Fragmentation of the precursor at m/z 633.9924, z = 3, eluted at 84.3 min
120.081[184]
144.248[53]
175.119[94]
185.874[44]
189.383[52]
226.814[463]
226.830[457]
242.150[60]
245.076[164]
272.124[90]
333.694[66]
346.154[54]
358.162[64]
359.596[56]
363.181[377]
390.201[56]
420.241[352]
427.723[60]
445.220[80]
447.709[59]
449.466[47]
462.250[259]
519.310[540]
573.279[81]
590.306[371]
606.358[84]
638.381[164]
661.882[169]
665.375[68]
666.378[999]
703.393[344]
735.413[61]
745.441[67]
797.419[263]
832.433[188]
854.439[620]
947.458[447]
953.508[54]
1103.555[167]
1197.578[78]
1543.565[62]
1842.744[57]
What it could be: {"[TMTpro]-DVFMGVDELQVGMR": "99%"}
Modifications: a TMTpro tag on the N-terminus
Molecular formula: C76[13C]7H135N19[15N]2O25S2
Monoisotopic mass: 1898.9555 Da
Precursor mass error: -0.1 ppm
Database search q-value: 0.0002
Neutral mass: 1898.955 Da
Residues the ladder does not order: G12-M13
Peak identities:
120.081[184] = immonium F
144.248[53] = ?
175.119[94] = y1
185.874[44] = ?
189.383[52] = ?
226.814[463] = ?
226.830[457] = ?
242.150[60] = int(LQ)
245.076[164] = int(DE)
272.124[90] = int(GVD)
333.694[66] = ?
346.154[54] = y3-NH3
358.162[64] = int(DEL)
359.596[56] = ?
363.181[377] = y3
390.201[56] = ?
420.241[352] = b1
427.723[60] = ?
445.220[80] = y4-NH3
447.709[59] = ?
449.466[47] = ?
462.250[259] = y4
519.310[540] = b2
573.279[81] = y5-NH3
590.306[371] = y5
606.358[84] = ?
638.381[164] = a3
661.882[169] = ?
665.375[68] = ?
666.378[999] = b3
703.393[344] = y6
735.413[61] = ?
745.441[67] = ?
797.419[263] = b4
832.433[188] = y7
854.439[620] = b5
947.458[447] = y8
953.508[54] = b6
1103.555[167] = y10
1197.578[78] = b8
1543.565[62] = ?
1842.744[57] = ?

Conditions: The digest was prepared with trypsin. Instrument used: Orbitrap Fusion Lumos.